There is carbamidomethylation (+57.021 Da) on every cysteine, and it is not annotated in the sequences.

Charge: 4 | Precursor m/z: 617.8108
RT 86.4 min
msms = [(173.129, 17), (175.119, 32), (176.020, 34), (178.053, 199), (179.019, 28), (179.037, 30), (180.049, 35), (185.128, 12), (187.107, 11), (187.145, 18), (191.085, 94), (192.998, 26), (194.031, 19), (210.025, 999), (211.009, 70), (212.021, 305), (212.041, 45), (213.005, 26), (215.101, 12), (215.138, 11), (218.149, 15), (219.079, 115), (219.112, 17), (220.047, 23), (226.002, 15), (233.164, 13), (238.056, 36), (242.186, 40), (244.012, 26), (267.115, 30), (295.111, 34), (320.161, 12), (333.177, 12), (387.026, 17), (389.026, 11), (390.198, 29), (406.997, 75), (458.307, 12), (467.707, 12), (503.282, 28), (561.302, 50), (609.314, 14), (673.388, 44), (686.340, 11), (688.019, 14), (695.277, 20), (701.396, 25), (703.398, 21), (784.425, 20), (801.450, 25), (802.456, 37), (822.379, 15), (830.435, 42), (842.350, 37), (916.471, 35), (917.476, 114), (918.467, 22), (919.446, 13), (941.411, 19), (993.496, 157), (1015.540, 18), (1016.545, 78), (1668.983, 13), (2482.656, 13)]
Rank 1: GKVIEACSAYRSMVDQGILGDAK
Certainty: 0.90
Alternative assignments: none
Modified residues: only the fixed ones; Elemental formula: C104H174N30O35S2; Mass error: -2.4 ppm; Explained intensity: 6%; Cleavages seen: 7 of 22; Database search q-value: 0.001; Measured neutral mass: 2467.214 Da; Stretches of unproven order: G1-M13, V14-D15, G17-I18, A22-K23
Peak labels: 673.388 y7, 390.198 y4, 503.282 y5, 801.450 y8, 784.425 y8-17, 1015.540 y10, 218.149 y2, 609.314 b11-18^2, 333.177 y3

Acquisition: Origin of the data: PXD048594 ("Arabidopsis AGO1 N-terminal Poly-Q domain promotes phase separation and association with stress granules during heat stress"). Source organism: Arabidopsis thaliana. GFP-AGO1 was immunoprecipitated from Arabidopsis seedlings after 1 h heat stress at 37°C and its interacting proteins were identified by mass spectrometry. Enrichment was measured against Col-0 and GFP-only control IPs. Sample details: material: seedlings, GFP immunoprecipitate. Proteolysis was carried out with trypsin. Data were collected on Q Exactive Plus.